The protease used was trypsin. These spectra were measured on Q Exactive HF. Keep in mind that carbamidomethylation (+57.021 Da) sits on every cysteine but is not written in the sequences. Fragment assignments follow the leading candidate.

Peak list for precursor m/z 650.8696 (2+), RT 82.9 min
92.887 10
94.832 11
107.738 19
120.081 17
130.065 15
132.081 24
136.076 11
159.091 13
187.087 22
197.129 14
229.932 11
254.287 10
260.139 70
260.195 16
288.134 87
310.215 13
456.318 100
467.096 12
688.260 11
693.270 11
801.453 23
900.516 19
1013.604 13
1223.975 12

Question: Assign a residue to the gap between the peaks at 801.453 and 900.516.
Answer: For a gap of 99.063, the match is valine (V), with residue mass 99.068.

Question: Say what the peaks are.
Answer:
y2 +LK: 260.195
y4 +PV: 456.318
y7 +DMV: 801.453
y8 +V: 900.516
y9 +L: 1013.604
b2 +TW: 288.134
a2: 260.139
int VP: 197.129
int PVL: 310.215
imm. W: 159.091

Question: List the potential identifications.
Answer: TWLVDMVPVLK
Probability correct: 99%

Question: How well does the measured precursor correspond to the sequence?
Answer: The m/z calculates to 650.8703, so the error is -1.1 ppm.

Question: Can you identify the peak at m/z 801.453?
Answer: m/z 801.453 = y7; the last 7 residues (DMVPVLK), charge 1+.

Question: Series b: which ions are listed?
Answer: b2.

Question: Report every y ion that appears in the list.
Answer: y2, y4, y7, y8 and y9.